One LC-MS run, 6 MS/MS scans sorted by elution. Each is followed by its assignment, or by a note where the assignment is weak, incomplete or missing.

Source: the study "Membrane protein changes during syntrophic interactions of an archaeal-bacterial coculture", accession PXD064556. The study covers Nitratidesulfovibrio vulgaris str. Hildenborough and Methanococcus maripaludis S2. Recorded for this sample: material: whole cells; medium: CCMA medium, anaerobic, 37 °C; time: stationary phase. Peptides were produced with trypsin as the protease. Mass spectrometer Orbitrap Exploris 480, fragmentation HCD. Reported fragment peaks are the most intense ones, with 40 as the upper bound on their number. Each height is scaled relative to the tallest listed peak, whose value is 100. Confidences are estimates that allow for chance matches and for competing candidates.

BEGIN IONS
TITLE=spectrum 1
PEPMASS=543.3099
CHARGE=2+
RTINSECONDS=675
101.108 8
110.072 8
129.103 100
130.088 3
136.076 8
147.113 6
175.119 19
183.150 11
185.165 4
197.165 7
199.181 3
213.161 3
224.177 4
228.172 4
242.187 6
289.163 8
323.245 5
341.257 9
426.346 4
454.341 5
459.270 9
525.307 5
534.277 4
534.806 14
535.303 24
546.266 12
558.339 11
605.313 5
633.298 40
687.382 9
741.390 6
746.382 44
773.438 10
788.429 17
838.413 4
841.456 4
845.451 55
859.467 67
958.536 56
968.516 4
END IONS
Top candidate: RAEEALAVAR
Assignment confidence: low
Not ruled out: VLWVEGQVR (very low)
Marked peaks, taking the likeliest candidate:
- 175.12: y1
- 741.39: b7
- 841.46: y8-NH3

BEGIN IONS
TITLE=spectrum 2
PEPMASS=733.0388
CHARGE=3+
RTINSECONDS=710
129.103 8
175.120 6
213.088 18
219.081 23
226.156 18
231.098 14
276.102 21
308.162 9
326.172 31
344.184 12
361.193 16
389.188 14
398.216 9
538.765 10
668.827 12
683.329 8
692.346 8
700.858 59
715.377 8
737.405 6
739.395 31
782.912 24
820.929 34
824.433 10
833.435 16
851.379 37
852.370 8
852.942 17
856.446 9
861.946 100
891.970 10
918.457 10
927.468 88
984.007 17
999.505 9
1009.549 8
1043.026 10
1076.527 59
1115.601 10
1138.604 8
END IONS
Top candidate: ETIMGTSPEIEGKSPNKHNK
Assignment confidence: high
Not ruled out: none in contention
Marked peaks:
- 129.10: y1-H2O
- 213.09: b2-H2O
- 231.10: b2
- 326.17: b3-H2O
- 344.18: b3
- 398.22: y3
- 737.41: y6
- 739.40: y13^2+
- 782.91: y14^2+
- 824.43: y7
- 833.44: y15^2+
- 852.94: y16-H2O^2+
- 861.95: y16^2+
- 918.46: y17-H2O^2+
- 927.47: y17^2+
- 984.01: y18^2+
- 1009.55: y9
- 1138.60: y10

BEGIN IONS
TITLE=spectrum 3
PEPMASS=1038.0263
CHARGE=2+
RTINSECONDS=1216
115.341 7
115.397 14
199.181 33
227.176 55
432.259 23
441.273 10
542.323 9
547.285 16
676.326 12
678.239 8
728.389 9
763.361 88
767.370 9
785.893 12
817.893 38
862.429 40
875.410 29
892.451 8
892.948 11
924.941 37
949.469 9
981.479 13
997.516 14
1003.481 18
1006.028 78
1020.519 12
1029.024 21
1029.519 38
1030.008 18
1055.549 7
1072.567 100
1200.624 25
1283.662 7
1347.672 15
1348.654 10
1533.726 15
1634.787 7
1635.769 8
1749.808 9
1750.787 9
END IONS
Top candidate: ILVDTGEM[Oxidation]QPIVSEDREK
Assignment confidence: high
Not ruled out: none in contention
Marked peaks:
- 199.18: a2
- 227.18: b2
- 432.26: y3
- 441.27: b4
- 542.32: b5
- 547.29: y4
- 676.33: y5
- 728.39: b7
- 763.36: y6
- 767.37: y13^2+
- 785.89: y14-CH4SO^2+
- 817.89: y14^2+
- 862.43: y7
- 924.94: y16^2+
- 981.48: y17^2+
- 1003.48: b9
- 1006.03: precursor-CH4SO^2+
- 1029.02: precursor-H2O^2+
- 1029.52: precursor-NH3^2+
- 1055.55: y9-NH3
- 1072.57: y9
- 1200.62: y10
- 1283.66: y11-CH4SO
- 1347.67: y11
- 1533.73: y13
- 1634.79: y14
- 1749.81: y15

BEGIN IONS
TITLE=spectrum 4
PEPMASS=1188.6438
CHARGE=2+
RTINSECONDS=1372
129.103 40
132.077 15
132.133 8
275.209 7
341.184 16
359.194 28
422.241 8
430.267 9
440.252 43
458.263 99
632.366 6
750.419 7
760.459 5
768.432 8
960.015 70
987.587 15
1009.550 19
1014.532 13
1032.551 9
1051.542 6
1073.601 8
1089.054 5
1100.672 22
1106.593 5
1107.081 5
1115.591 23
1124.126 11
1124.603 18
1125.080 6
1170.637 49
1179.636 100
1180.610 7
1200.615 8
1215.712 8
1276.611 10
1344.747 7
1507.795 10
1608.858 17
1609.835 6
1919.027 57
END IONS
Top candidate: ETKVPNVTYEDIGGLKEEVKK
Assignment confidence: high
Not ruled out: none in contention
Marked peaks:
- 129.10: y1-H2O
- 275.21: y2
- 341.18: b3-H2O
- 359.19: b3
- 430.27: a4
- 440.25: b4-H2O
- 458.26: b4
- 632.37: y5
- 750.42: b7-H2O
- 760.46: y6
- 768.43: b7
- 960.02: y17^2+
- 987.59: y9
- 1009.55: y18^2+
- 1014.53: b9-H2O
- 1032.55: b9
- 1051.54: b19^2+
- 1073.60: y19^2+
- 1100.67: y10
- 1106.59: b20-H2O^2+
- 1107.08: b20-NH3^2+
- 1115.59: b20^2+
- 1124.13: y20^2+
- 1179.64: precursor-H2O^2+
- 1215.71: y11
- 1276.61: b11
- 1344.75: y12
- 1507.80: y13
- 1608.86: y14
- 1919.03: y17

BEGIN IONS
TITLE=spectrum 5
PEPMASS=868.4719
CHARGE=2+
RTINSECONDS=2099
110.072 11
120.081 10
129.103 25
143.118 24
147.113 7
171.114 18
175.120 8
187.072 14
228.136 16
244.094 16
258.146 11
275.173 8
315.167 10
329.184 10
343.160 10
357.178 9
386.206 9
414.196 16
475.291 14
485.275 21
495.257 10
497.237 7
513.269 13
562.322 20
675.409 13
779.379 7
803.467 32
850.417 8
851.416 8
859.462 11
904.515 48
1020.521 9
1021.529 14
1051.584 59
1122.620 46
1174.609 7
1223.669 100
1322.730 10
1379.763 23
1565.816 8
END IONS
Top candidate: AVGEGVTAFTGALSSIQK
Assignment confidence: high
Not ruled out: none in contention
Marked peaks:
- 120.08: imm. F
- 129.10: y1-H2O
- 143.12: a2
- 147.11: y1
- 171.11: b2
- 187.07: internal-GE
- 228.14: b3
- 244.09: internal-GEG
- 258.15: y2-NH3
- 275.17: y2
- 329.18: a4
- 343.16: internal-VGEG
- 357.18: b4
- 386.21: a5
- 414.20: b5
- 475.29: y4
- 485.28: a6
- 495.26: b6-H2O
- 513.27: b6
- 562.32: y5
- 675.41: y6
- 803.47: y8
- 859.46: precursor-H2O^2+
- 904.52: y9
- 1051.58: y10
- 1122.62: y11
- 1174.61: b13
- 1223.67: y12
- 1322.73: y13
- 1379.76: y14
- 1565.82: y16

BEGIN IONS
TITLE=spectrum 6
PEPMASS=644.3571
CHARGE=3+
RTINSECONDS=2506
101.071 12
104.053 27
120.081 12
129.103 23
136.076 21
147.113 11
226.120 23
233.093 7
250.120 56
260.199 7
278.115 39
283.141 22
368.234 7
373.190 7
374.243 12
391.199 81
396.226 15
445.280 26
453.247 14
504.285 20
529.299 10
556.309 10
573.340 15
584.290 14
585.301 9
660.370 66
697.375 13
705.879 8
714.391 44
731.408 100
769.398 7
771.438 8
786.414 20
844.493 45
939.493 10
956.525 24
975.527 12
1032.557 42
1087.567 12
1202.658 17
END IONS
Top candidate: NYLLPQGLGMLASQANLK
Assignment confidence: high
Not ruled out: none in contention
Marked peaks:
- 101.07: imm. Q
- 104.05: imm. M
- 129.10: y1-H2O
- 136.08: imm. Y
- 147.11: y1
- 226.12: internal-PQ
- 250.12: a2
- 260.20: y2
- 278.12: b2
- 283.14: internal-PQG
- 373.19: b3-H2O
- 374.24: y3
- 391.20: b3
- 396.23: internal-LPQG
- 445.28: y4
- 453.25: internal-PQGLG
- 504.29: b4
- 556.31: y5-NH3
- 573.34: y5
- 584.29: internal-PQGLGM
- 660.37: y6
- 705.88: y14-NH3^2+
- 714.39: y14^2+
- 731.41: y7
- 769.40: b7-NH3
- 786.41: b7
- 844.49: y8
- 939.49: b9-NH3
- 956.53: b9
- 975.53: y9
- 1032.56: y10
- 1087.57: b10
- 1202.66: y12